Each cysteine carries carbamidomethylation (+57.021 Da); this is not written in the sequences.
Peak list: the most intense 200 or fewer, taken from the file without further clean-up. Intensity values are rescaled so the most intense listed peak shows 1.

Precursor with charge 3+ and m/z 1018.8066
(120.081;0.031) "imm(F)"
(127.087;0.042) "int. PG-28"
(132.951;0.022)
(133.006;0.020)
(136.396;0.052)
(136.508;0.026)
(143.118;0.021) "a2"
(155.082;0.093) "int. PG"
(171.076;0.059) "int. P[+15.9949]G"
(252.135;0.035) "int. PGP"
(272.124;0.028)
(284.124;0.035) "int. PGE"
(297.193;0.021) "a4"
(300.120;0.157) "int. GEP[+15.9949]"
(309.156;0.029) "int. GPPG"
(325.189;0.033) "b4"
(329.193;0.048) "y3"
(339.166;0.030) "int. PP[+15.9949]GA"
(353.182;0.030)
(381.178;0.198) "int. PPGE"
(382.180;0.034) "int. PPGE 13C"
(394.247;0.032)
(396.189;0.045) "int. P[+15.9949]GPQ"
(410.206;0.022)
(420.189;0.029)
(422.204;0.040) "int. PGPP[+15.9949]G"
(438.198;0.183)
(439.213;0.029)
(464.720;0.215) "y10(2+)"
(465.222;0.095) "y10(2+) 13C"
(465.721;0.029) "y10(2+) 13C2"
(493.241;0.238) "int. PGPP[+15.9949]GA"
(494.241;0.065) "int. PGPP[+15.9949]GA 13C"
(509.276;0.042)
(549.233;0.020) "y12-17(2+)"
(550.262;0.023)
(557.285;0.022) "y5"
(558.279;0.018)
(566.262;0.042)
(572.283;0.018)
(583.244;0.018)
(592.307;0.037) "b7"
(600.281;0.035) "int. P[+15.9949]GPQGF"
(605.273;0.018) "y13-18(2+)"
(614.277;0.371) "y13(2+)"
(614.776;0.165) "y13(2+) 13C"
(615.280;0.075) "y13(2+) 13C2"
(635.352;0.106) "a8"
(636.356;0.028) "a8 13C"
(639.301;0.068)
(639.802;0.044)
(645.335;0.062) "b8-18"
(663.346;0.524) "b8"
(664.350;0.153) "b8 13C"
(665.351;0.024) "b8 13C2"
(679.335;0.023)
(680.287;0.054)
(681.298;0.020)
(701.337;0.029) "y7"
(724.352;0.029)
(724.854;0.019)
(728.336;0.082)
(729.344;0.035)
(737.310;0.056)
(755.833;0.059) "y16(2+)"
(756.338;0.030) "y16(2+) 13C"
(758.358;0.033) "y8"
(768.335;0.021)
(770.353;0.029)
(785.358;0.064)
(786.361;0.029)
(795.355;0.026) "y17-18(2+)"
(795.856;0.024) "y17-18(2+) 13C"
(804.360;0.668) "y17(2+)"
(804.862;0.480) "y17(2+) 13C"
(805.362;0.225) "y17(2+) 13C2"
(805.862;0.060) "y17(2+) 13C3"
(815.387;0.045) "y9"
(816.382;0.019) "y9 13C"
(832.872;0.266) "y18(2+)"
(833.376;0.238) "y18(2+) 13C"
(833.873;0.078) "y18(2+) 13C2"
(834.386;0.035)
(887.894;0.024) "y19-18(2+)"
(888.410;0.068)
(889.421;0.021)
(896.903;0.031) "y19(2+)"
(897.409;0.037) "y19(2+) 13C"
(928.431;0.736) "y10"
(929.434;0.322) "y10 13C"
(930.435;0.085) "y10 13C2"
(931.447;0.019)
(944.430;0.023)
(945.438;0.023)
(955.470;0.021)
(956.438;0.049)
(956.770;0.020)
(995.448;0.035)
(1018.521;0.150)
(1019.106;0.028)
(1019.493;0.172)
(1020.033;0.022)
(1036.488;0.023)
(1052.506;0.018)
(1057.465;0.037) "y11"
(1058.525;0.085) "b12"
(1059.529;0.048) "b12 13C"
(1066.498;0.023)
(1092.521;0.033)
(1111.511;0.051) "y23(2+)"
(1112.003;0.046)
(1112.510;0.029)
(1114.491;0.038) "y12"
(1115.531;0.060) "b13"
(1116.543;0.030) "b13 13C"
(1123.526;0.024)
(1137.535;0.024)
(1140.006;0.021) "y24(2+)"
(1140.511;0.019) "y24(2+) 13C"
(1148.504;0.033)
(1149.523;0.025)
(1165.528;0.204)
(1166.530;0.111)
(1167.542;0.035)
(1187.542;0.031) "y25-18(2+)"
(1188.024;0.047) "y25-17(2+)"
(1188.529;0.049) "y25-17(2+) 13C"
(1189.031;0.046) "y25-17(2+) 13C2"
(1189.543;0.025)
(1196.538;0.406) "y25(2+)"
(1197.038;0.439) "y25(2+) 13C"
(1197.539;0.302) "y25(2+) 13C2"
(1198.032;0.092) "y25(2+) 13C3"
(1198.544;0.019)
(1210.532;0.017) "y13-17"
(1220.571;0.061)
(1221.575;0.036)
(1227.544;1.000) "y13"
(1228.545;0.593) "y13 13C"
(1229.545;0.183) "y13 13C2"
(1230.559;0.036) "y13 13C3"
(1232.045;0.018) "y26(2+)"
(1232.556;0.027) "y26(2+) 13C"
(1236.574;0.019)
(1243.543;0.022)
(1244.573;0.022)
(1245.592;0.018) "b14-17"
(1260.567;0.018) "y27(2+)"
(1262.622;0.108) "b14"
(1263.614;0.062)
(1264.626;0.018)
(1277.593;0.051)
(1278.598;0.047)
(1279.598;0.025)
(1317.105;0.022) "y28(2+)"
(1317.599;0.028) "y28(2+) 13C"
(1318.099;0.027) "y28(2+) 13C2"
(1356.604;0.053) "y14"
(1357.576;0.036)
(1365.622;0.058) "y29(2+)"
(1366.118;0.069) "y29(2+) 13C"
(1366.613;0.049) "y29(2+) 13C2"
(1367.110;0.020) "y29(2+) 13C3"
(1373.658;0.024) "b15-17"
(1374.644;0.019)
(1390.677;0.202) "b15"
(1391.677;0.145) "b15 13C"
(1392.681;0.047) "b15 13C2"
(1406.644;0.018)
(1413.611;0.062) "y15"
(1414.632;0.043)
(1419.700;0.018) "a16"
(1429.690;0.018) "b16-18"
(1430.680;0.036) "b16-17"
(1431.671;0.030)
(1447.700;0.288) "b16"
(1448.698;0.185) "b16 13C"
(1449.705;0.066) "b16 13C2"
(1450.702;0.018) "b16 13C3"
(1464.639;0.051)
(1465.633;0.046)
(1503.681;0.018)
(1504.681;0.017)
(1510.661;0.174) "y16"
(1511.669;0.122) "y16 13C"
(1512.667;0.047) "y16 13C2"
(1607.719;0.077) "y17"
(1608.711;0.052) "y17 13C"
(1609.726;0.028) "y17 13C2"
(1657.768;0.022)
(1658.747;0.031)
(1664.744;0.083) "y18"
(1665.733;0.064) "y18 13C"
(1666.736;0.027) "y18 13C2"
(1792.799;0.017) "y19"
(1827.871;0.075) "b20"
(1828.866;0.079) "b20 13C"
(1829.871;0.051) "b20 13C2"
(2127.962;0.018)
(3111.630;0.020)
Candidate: GLPGPP[+15.9949]GAP[+15.9949]GPQGFQGPPGEP[+15.9949]GEP[+15.9949]GGSGPMGPR [0.65]

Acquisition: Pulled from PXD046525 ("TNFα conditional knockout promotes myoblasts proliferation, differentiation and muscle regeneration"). Organism of origin: Mus musculus. Sample conditions: material: primary myoblasts; genotype: floxed control (Tnf flox); time: 2 days differentiation; extract: nuclear protein fraction. The digesting enzyme was trypsin. Spectra were recorded on Orbitrap Exploris 480 using HCD fragmentation.